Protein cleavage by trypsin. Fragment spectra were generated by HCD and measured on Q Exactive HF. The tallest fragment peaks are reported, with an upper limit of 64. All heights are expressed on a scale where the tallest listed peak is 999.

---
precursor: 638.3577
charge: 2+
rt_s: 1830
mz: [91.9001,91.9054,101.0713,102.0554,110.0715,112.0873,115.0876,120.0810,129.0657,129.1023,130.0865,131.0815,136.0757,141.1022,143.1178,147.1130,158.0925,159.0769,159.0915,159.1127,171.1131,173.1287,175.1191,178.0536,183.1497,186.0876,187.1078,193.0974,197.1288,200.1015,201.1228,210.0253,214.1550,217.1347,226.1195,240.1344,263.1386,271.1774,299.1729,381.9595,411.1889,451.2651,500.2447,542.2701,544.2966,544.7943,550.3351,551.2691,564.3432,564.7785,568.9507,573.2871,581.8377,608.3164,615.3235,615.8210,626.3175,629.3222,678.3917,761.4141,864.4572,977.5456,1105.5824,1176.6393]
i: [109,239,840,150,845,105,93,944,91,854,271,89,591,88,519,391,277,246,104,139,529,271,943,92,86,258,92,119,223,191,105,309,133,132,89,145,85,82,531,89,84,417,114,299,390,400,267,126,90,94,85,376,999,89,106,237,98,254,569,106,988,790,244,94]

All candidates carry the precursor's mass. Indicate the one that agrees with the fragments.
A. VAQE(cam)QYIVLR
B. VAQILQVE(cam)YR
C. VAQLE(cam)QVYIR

Option: C; peptide: VAQLE(cam)QVYIR.

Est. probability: 90%
Identified fragments: y6+ = 864.4572, y1+ = 175.1191, Imm-Q = 101.0713, y7+ = 977.5456, Imm-Y = 136.0757, y5+ = 678.3917, b3+ = 299.1729, b2+ = 171.1131, a2+ = 143.1178, y3+ = 451.2651, y8-NH3++ = 544.7943, y8-H2O++ = 544.2966, y1-NH3+ = 158.0925, y4+ = 550.3351, internal AQ = 200.1015, Imm-R-NH3 = 112.0873, y9+ = 1176.6393, internal VY = 263.1386, a3+ = 271.1774